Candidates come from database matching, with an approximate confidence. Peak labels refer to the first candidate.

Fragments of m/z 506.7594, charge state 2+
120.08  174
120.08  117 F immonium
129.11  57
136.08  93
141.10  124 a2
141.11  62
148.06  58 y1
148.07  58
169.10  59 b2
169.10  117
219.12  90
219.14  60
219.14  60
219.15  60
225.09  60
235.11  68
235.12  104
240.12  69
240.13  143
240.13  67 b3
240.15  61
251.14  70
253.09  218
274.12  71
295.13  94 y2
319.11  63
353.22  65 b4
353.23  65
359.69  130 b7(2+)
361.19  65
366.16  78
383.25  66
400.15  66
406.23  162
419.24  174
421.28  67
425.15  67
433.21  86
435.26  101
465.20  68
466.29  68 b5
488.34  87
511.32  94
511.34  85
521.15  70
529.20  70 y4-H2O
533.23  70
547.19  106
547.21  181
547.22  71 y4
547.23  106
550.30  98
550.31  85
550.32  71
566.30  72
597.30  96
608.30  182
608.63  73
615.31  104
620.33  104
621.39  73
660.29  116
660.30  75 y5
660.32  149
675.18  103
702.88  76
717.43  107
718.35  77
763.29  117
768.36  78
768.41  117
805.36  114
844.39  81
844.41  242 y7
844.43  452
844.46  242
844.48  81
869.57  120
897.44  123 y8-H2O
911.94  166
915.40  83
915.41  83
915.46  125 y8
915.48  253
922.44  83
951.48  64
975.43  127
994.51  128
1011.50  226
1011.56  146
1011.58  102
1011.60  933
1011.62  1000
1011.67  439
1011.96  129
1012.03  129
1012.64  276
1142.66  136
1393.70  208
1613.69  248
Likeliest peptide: PAAIIHDFE [strong]
Molecular formula: C47H69N11O14
Explained intensity: 11%
Bond coverage: 7 of 8
Observed mass: 1011.504 Da

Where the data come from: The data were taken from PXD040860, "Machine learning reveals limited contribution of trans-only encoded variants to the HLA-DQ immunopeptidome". Organism of origin: Homo sapiens. Recorded for this sample: run type: fraction series; strain: IHW09063; material: HLA-homozygous B lymphoblastoid cells; medium: RPMI with 15% fetal bovine serum and sodium pyruvate; extract: HLA-DQ-bound peptides (SPVL3 antibody affinity eluate); fraction: RP-HPLC fraction 21. Data were acquired on peptides that had not been treated with a protease. Which instrument? TripleTOF 5600.